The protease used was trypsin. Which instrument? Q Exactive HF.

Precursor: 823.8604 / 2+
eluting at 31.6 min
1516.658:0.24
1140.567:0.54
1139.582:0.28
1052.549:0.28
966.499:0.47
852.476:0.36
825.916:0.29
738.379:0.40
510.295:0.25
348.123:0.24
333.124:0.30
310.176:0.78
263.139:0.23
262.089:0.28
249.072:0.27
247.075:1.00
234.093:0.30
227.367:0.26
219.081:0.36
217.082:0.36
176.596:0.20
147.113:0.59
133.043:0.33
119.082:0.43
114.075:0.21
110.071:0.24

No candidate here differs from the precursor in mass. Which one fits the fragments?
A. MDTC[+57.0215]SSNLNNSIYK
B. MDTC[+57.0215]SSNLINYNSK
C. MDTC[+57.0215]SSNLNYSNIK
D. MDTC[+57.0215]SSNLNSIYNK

A. Matched ions (b and y): 8 for A, 6 for B, 6 for C and 6 for D.

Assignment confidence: high
Peak identities: 147.113 y1; 310.176 y2; 510.295 y4; 738.379 y6; 1052.549 y9; 1139.582 y10; 247.075 b2; 348.123 b3; 219.081 a2; 217.082 int(DT); 234.093 int(TC[+57.0215]-CO); 262.089 int(TC[+57.0215]); 133.043 imm C(cam)